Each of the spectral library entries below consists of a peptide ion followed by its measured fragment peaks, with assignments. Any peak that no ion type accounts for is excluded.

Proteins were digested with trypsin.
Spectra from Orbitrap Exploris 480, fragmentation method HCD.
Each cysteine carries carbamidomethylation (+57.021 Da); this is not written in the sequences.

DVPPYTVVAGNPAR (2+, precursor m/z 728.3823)
136.08 3% immonium Y
175.12 2% y1
187.11 5% a2
215.10 2% b2
358.17 2% PPY internal
459.22 1% PPYT internal
514.27 4% y5
558.29 2% PPYTV internal
572.81 4% y11++
585.31 5% y6
612.33 2% y12-H2O++
621.33 100% y12++
657.36 2% PPYTVV internal
684.38 7% y7
783.45 4% y8
884.49 6% y9
1047.55 3% y10
1144.61 12% y11
1241.66 4% y12
Conf.: high

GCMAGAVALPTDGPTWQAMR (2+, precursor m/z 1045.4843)
175.12 5% y1
218.06 8% b2
299.17 3% AGAV internal
331.14 3% QAM internal
349.10 4% b3
377.20 3% y3
420.14 4% b4
505.26 3% y4
520.20 3% a6
548.20 13% b6
629.25 2% b7-H2O
647.27 10% b7
715.32 3% PTWQAM internal
718.30 13% b8
803.39 4% a9
813.37 3% b9-H2O
831.38 11% b9
946.46 24% y8
1061.48 3% y9
1242.56 3% y11-NH3
1259.58 100% y11
1372.66 19% y12
1443.71 33% y13
1542.78 10% y14
1670.84 4% y16
Conf.: high

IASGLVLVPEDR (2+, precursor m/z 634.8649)
157.13 41% a2
175.12 39% y1
185.13 41% b2
258.14 20% SGL internal
329.18 24% b4
516.24 75% y4
615.31 47% y5
728.39 100% y6
827.46 85% y7
997.57 21% y9
1084.60 45% y10
Conf.: high

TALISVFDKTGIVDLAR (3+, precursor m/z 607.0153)
120.08 88% immonium F
145.10 72% a2
157.13 12% AL-CO internal
159.11 22% SV-CO internal
173.09 100% b2
175.12 16% y1
185.13 12% AL internal
187.11 16% SV internal
201.12 12% IS internal
286.18 70% b3
359.24 15% y3
474.27 14% y4
573.34 20% y5
617.84 21% y11++
710.89 46% y13++
743.43 35% y7
767.43 37% y14++
823.98 20% y15++
844.48 43% y8
972.58 15% y9
1087.61 13% y10
1234.68 14% y11
Conf.: high

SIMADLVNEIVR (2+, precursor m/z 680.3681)
102.05 3% immonium E
104.05 33% immonium M
173.13 100% a2
175.09 10% MA-CO internal
175.12 13% y1
201.12 64% b2
203.08 11% MA internal
274.19 6% y2
300.15 3% ADL internal
318.11 23% MAD internal
332.16 20% b3
387.27 6% y3
403.20 9% b4
431.20 6% IMAD internal
500.21 5% b5-H2O
516.32 5% y4
518.23 6% b5
630.36 42% y5
729.42 48% y6
842.51 32% y7
940.51 2% y8-NH3
957.53 65% y8
1028.57 71% y9
1159.61 66% y10
Conf.: high